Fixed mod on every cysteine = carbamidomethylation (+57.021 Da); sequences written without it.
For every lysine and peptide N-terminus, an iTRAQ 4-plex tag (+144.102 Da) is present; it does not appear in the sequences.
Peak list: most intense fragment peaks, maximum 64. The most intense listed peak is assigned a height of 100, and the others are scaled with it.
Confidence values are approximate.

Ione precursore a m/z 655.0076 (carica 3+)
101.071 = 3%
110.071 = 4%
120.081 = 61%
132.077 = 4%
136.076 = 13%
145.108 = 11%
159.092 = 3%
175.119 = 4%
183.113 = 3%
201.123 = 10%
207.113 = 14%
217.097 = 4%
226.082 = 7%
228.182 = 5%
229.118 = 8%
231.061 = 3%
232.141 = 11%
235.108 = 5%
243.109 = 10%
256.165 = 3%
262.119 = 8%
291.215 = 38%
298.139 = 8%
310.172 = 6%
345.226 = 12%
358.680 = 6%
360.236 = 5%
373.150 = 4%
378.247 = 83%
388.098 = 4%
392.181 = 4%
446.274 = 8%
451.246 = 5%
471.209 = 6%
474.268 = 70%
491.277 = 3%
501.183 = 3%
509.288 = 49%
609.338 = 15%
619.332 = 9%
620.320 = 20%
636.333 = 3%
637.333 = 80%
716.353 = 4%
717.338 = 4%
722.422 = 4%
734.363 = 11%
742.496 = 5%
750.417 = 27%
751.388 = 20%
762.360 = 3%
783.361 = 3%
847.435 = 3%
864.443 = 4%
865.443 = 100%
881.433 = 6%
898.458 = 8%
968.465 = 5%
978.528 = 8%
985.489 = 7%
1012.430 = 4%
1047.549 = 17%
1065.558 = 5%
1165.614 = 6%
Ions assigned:
- 291.215: y1
- 378.247: y2
- 509.288: y3
- 751.388: y5
- 898.458: y6
- 985.489: y7
- 232.141: b1
- 345.226: b2
- 474.268: b3
- 637.333: b4
- 750.417: b5
- 865.443: b6
- 978.528: b7
- 1065.558: b8
- 360.236: y2-H2O
- 491.277: y3-H2O
- 619.332: y4-H2O
- 620.320: y4-NH3
- 310.172: y4-H2O(2+)
- 734.363: y5-NH3
- 881.433: y6-NH3
- 968.465: y7-NH3
- 847.435: b6-H2O
- 1047.549: b8-H2O
- 446.274: a3
- 609.338: a4
- 722.422: a5
- 183.113: internal LS-H2O
- 201.123: internal LS
- 207.113: internal SF-CO
- 217.097: internal SF-H2O
- 229.118: internal LD
- 235.108: internal SF
- 243.109: internal NQ
- 262.119: internal FN
- 392.181: internal YLD
- 101.071: Q immonium
- 120.081: F immonium
- 136.076: Y immonium
- 145.108: intact tag
Peptide matches:
1) SLEYLDLSFNQMSK (confidence 0.99)
Modified residues: only the fixed ones
Molecular formula: C82[13C]6H139N19[15N]2O27S
Calculated mass: 1962.0012 Da
Mass error: -0.1 ppm
Explained intensity: 88%
Backbone bonds with an ion: 12 of 13
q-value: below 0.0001
Species: Mus musculus
Order not fixed by the main ion series: N10-Q11

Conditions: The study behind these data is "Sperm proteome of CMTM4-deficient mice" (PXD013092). Source species: Mus musculus. Experimental condition: material: sperm; itraq mix: Cmtm4 knockout and wild type. The digesting enzyme was trypsin. The measurements were made on Q Exactive.